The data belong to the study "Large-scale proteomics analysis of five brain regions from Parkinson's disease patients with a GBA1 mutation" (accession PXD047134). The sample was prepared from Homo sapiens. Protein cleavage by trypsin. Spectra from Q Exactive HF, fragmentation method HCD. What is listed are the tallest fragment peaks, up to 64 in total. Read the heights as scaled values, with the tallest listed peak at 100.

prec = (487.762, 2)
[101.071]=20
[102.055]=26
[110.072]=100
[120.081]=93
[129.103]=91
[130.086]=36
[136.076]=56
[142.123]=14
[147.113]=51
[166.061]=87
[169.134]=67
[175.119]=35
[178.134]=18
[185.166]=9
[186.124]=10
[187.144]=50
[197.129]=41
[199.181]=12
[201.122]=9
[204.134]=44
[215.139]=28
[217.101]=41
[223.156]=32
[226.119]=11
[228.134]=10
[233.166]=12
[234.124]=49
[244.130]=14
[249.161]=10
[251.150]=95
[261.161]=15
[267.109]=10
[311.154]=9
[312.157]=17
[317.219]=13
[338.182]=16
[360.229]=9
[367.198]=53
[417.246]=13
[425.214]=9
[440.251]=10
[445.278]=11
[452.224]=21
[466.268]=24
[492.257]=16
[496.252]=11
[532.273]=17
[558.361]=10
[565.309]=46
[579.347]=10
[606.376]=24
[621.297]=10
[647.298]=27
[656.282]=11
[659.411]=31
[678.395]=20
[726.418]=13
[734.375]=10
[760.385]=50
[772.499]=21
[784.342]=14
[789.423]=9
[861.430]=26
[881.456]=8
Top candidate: LTLDDIER 0.99
Modifications: none | Formula: C41H71N11O16 | Theoretical neutral mass: 973.5080 Da | Share of listed intensity explained: 18% | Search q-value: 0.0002 | Measured neutral mass: 973.509 Da
Peak assignments: 175.12 -> y1, 417.25 -> y3, 532.27 -> y4, 647.30 -> y5, 760.39 -> y6, 861.43 -> y7, 215.14 -> b2, 197.13 -> b2-18, 187.14 -> a2, 102.06 -> imm E
Looks chimeric with: KPEHELFLVYGK, charge 3, m/z 487.27; its peaks: 147.11 -> y1, 204.13 -> y2, 367.20 -> y3, 466.27 -> y4, 492.26 -> b4, 579.35 -> y5, 621.30 -> b5, 726.42 -> y6, 881.46 -> b7